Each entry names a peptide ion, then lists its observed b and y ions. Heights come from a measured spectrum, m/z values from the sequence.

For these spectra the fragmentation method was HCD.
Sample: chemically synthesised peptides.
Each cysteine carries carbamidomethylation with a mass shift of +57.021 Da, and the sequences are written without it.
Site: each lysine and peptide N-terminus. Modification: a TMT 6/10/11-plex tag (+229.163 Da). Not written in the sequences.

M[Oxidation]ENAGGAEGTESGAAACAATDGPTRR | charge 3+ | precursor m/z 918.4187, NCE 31
(175.119,3) (y1)
(293.675,100) (y5 2+)
(586.342,8) (y5)
(731.347,5) (y15 2+)
(874.903,5) (y18 2+)
(1005.451,3) (b8)
(1031.964,3) (y22 2+)
(1124.504,3) (y24 2+)
(1189.025,3) (y25 2+)
(1290.069,3) (b25 2+)

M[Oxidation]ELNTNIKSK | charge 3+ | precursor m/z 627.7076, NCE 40
(376.276,55) (y1)
(377.206,10) (b1)
(410.786,25) (y3 2+)
(463.308,100) (y2)
(467.328,29) (y4 2+)
(506.248,16) (b2)
(524.350,42) (y5 2+)
(574.874,27) (y6 2+)
(619.332,7) (b3)
(631.895,45) (y7 2+)
(688.437,42) (y8 2+)
(709.908,4) (b8 2+)
(733.375,6) (b4)
(752.959,59) (y9 2+)
(820.566,49) (y3)
(834.423,3) (b5)
(933.650,16) (y4)
(948.466,6) (b6)
(1047.693,17) (y5)
(1061.550,3) (b7)
(1148.740,13) (y6)
(1262.783,16) (y7)
(1505.840,46) (b9)

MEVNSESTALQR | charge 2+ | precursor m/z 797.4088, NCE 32
(175.119,89) (y1)
(303.178,12) (y2)
(361.211,58) (b1)
(416.262,9) (y3)
(446.230,2) (y8 2+)
(487.299,10) (y4)
(490.253,100) (b2)
(588.346,9) (y5)
(589.322,44) (b3)
(675.378,53) (y6)
(703.365,35) (b4)
(790.397,22) (b5)
(804.421,10) (y7)
(891.453,29) (y8)
(919.439,39) (b6)
(1005.496,40) (y9)
(1006.471,33) (b7)
(1104.564,41) (y10)
(1107.519,17) (b8)
(1178.556,33) (b9)
(1233.607,41) (y11)
(1291.640,20) (b10)
(1419.699,22) (b11)